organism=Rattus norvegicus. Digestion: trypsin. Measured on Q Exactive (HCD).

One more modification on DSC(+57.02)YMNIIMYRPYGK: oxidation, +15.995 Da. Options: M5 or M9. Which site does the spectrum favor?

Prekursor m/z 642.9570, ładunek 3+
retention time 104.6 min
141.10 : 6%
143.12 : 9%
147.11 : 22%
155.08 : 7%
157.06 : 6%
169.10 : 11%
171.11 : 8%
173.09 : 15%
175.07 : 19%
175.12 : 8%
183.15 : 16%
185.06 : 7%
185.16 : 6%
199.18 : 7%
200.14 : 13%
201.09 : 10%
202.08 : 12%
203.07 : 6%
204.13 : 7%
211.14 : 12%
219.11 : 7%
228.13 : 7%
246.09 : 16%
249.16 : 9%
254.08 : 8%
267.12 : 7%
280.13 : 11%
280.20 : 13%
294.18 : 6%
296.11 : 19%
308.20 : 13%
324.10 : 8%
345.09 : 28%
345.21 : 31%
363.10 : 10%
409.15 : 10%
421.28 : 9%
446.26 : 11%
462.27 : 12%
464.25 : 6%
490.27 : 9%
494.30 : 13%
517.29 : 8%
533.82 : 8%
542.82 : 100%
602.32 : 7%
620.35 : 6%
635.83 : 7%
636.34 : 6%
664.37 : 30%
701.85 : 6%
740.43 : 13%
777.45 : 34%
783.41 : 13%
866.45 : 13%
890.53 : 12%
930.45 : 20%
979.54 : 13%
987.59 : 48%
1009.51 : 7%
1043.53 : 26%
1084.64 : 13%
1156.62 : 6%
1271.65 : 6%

y(10)^2 at 635.83, y(7) at 930.45 and y(8) at 1043.53: consistent with M9, not with M5. Localized to M9: DSC(+57.02)YMNIIM(+15.99)YRPYGK.

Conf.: 0.99
Ions assigned: y(1) (147.11) | a(2) (175.07) | b(2)-H2O (185.06) | b(2) (203.07) | y(2) (204.13) | b(3)-H2O (345.09) | b(3) (363.10) | int. YMN (409.15) | y(4) (464.25) | y(5) (620.35) | y(10)^2 (635.83) | y(6) (783.41) | y(7)-CH4SO (866.45) | y(7) (930.45) | y(8)-CH4SO (979.54) | y(8) (1043.53) | y(9) (1156.62)
Likely interfering peptide: EAPPIIFATPTK (2+), giving b(2) (201.09) | y(3) (345.21) | y(4) (446.26) | y(6) (664.37) | y(7) (777.45) | y(8) (890.53) | y(9) (987.59) | y(10) (1084.64)